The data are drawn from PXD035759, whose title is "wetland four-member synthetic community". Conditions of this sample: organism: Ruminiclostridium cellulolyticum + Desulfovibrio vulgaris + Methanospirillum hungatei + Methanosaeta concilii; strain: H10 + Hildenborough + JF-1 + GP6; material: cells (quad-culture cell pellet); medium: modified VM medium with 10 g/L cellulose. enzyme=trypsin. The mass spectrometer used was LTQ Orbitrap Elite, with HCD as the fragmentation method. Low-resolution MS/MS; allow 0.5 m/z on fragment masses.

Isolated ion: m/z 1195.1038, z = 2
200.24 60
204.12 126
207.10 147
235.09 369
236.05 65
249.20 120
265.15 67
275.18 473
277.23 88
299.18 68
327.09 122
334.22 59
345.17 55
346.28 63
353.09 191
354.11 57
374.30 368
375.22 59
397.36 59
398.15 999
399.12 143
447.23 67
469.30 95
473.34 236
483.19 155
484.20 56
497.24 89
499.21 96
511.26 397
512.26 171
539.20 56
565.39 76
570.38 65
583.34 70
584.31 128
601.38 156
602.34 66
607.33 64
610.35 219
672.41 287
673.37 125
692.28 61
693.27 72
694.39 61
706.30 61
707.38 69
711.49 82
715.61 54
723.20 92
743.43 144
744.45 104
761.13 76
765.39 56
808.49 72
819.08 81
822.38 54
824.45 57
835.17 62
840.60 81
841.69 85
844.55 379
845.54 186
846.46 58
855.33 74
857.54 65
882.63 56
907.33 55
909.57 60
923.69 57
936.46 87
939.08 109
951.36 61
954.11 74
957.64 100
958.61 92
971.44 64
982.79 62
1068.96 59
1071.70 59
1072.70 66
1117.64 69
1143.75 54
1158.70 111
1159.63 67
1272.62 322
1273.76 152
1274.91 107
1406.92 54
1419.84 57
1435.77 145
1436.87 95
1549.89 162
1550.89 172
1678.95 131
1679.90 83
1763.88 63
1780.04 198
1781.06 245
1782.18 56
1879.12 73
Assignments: 204.12 y2, 275.18 y3, 374.30 y4, 473.34 y5, 601.38 y6, 672.41 y7, 743.43 y8, 844.55 y9, 957.64 y10, 1071.70 y11, 1158.70 y12, 1272.62 y13, 1435.77 y14, 1549.89 y15, 1678.95 y16, 1780.04 y17, 1879.12 y18, 235.09 b2, 398.15 b3, 511.26 b4, 610.35 b5, 711.49 b6, 1117.64 b9, 583.34 y6-H2O, 584.31 y6-NH3, 693.27 b6-H2O, 822.38 b7-H2O, 936.46 b8-H2O, 207.10 a2, 483.19 a4, 375.22 y4 13C, 399.12 b3 13C, 512.26 b4 13C, 602.34 y6 13C, 673.37 y7 13C, 845.54 y9 13C, 1273.76 y13 13C, 1436.87 y14 13C, 1550.89 y15 13C, 1679.90 y16 13C, 1781.06 y17 13C
Candidate: AYYIVTENYNSNITAAQVVAGK 0.99
PTMs: none
Chemical formula: C107H165N27O35
Precursor mass error: -1.3 ppm
Share of listed intensity explained: 65%
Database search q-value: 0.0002
From protein: Uncharacterized protein (Ccel_2529, B8I692)
Protein positions: 187-208